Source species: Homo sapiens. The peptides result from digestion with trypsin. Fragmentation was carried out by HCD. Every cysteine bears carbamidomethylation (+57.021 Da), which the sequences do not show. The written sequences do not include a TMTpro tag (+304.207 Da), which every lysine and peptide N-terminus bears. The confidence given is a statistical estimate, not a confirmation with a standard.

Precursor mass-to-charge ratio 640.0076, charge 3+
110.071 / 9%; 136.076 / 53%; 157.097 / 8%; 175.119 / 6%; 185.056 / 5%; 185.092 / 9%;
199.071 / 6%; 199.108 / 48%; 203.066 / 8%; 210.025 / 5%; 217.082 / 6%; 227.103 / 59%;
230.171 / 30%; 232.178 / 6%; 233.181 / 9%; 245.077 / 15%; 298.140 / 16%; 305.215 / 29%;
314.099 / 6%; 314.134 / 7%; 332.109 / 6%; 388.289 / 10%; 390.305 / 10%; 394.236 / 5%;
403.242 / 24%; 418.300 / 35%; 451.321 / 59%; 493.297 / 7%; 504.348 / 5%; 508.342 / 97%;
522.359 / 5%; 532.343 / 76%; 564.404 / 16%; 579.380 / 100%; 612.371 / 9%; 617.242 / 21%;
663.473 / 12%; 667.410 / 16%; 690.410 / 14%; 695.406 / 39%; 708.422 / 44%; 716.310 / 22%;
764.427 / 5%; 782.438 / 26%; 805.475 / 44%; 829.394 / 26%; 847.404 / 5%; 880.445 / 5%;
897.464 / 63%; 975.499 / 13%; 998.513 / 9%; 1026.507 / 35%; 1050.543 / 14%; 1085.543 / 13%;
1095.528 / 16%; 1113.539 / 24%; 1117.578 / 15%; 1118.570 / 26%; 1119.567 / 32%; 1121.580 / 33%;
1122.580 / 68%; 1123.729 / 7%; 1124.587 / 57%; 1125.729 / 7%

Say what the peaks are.
imm. Y at 136.076 | internal-SP-CO at 157.097 | internal-SD-H2O at 185.056 | internal-SP at 185.092 | internal-ES-H2O at 199.071 | internal-PE-CO at 199.108 | internal-SD at 203.066 | internal-ES at 217.082 | internal-PE at 227.103 | internal-DE at 245.077 | internal-PEA at 298.140 | tag ion at 305.215 | internal-SDE-H2O at 314.099 | internal-ESP at 314.134 | internal-SDE at 332.109 | a1 at 390.305 | y5-H2O 2+ at 394.236 | y5 2+ at 403.242 | b1 at 418.300 | y1 at 451.321 | a2 at 504.348 | y2 at 508.342 | b2 at 532.343 | y3 at 579.380 | a3 at 667.410 | y4-H2O at 690.410 | b3 at 695.406 | y4 at 708.422 | b4-H2O at 764.427 | b4 at 782.438 | y5 at 805.475 | b5-NH3 at 880.445 | b5 at 897.464 | a6 at 998.513 | b6 at 1026.507 | a7 at 1085.543 | b7-H2O at 1095.528 | b7 at 1113.539 | y8-H2O at 1118.570 | y8-H2O isotope at 1119.567

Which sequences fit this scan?
LNYSDESPEAGK
Confidence: 99%

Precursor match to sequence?
Calculation gives m/z 640.0065, hence an error of +1.7 ppm.